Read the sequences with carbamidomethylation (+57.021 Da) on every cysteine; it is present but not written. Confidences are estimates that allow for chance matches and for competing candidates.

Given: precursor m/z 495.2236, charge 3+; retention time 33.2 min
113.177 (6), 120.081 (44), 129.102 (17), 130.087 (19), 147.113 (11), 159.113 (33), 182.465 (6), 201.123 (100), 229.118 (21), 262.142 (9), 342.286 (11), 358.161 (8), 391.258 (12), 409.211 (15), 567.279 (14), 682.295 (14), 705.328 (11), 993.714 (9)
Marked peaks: [(147.113, "y1"), (262.142, "y2"), (409.211, "y3"), (567.279, "y5"), (682.295, "y6"), (229.118, "b2"), (358.161, "b3"), (129.102, "y1-18"), (130.087, "y1-17"), (201.123, "a2"), (120.081, "imm(F)")]
ID: DLETQSQDGTFDK (confidence 0.99)
PTMs: none
Calculated mass: 1482.6474 Da
Mass error: +1.0 ppm
Explained intensity: 75%
Bond coverage: 7 of 12
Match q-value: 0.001
Measured neutral mass: 1482.649 Da
Residues the ladder does not order: D1-L2, T4-Q7, G9-T10

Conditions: Cleaved with trypsin.